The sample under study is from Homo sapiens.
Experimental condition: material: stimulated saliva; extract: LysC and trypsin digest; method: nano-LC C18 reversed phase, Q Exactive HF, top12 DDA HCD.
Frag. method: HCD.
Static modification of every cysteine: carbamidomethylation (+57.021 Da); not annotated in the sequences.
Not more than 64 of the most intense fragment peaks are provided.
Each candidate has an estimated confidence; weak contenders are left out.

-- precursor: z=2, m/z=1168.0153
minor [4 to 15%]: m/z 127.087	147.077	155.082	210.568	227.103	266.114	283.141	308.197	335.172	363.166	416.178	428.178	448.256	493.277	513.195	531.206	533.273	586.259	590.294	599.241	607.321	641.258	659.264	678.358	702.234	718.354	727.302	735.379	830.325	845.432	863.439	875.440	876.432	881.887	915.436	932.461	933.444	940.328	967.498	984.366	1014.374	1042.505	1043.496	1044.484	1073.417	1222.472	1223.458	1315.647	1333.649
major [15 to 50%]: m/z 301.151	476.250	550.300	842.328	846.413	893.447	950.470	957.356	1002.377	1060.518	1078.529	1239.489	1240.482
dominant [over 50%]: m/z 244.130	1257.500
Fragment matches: 147.077 y1; 244.130 y2; 301.151 y3; 416.178 y4; 531.206 y5; 659.264 y6; 830.325 y8; 1002.377 y10; 1073.417 y11; 1257.500 y13; 283.141 b3; 493.277 b5; 550.300 b6; 607.321 b7; 735.379 b8; 863.439 b9; 950.470 b10; 1078.529 b11; 1333.649 b14; 227.103 y2-17; 513.195 y5-18; 641.258 y6-18; 984.366 y10-18; 1239.489 y13-18; 1240.482 y13-17; 266.114 b3-17; 363.166 b4-17; 476.250 b5-17; 533.273 b6-17; 590.294 b7-17; 718.354 b8-17; 845.432 b9-18; 846.413 b9-17; 932.461 b10-18; 933.444 b10-17; 1060.518 b11-18; 1315.647 b14-18; 127.087 internal GP-28; 155.082 internal GP; 308.197 internal PPL; 428.178 internal PSAGD
Top hit: QGPPLGGQQSQPSAGDGNQDDGPQ
Assignment confidence: 99%
Modifications: none
Formula: C93H143N31O40
Precursor error: +2.2 ppm
Matched intensity: 77%
Measured neutral mass: 2334.016 Da
Order taken from the database: Q1-P3, P4-L5, P12-S13, G15-D16, G17-N18